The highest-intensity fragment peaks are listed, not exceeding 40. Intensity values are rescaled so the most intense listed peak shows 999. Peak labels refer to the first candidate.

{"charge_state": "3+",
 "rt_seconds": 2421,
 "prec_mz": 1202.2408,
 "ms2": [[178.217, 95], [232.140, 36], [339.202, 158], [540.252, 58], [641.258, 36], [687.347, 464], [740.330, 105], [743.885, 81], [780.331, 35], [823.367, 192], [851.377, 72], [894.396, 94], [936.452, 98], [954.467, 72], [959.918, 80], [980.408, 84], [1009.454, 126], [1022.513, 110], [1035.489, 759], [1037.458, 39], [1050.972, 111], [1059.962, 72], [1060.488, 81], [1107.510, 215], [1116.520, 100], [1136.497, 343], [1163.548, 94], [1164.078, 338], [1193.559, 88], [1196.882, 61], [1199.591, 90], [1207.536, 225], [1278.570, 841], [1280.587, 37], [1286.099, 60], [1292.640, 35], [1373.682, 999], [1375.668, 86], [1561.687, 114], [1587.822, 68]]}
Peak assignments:
m/z 232.140: y2
m/z 1035.489: y10
m/z 1163.548: y11
m/z 1373.682: y13
m/z 687.347: y13++
m/z 743.885: y14++
m/z 1587.822: y15
m/z 1022.513: y19++
m/z 1164.078: y22++
m/z 1199.591: y23++
m/z 780.331: b6
m/z 980.408: b8
m/z 1136.497: b10
m/z 1207.536: b11
m/z 1278.570: b12
m/z 1561.687: b15
m/z 894.396: b17++
m/z 959.918: b18++
m/z 1009.454: b19++
m/z 1059.962: b20++
m/z 1116.520: b21++
m/z 1050.972: b20-H2O++
m/z 1107.510: b21-H2O++
m/z 339.202: int PLQ
m/z 641.258: int PADPEM
Putative peptide: HQQEQEAEGVAAPADPEMVTLPLQPSSTM[Oxidation]GQVGR - 99%
Modified residues: oxidation on M29
Precursor mass error: +2.0 ppm
Intensity explained: 83%
Cleavages seen: 14 of 33
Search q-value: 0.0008
Residues whose order the peaks leave open: H1-E6, A7-E8, G9-V10, P13-D15, P16-E17, P22-L23, P25-V32, G33-R34

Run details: Run on Orbitrap Fusion ETD, fragmented with HCD. Source: synthetic peptides.